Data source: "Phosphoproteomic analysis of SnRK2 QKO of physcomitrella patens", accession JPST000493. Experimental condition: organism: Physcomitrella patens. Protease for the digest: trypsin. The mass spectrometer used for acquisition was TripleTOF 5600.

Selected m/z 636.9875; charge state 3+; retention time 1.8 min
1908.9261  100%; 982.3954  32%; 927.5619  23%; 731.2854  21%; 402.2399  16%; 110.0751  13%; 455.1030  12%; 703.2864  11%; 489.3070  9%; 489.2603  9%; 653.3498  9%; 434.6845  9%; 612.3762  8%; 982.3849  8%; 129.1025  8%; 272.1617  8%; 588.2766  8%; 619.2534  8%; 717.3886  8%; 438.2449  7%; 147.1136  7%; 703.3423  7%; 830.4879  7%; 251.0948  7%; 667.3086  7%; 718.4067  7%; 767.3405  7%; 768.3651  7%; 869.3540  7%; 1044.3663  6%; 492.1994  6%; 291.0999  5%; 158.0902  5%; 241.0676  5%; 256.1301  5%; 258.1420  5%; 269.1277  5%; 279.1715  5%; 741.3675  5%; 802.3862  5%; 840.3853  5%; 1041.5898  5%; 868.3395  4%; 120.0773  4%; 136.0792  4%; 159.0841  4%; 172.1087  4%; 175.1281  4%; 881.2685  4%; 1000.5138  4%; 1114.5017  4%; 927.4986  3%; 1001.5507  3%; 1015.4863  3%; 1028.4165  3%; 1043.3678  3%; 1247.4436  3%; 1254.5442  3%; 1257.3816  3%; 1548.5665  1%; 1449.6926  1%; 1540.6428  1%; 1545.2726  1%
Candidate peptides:
  DSERNEHNPLGTVALEK | 0.90
Elemental formula: C79H129N25O30
Monoisotopic mass: 1907.9337 Da
Precursor mass error: +3.6 ppm
Intensity explained: 44%
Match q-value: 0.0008
Order taken from the database: D1-E6, L10-V13, A14-E16
Peak labels: 129.1025 (y1-H2O), 147.1136 (y1), 258.1420 (y2-H2O), 272.1617 (internal LGT), 434.6845 (b7(2+)), 731.2854 (b6), 830.4879 (y8), 868.3395 (b7), 927.5619 (y9), 982.3954 (b8), 1041.5898 (y10), 1449.6926 (b13), 1908.9261 (prec)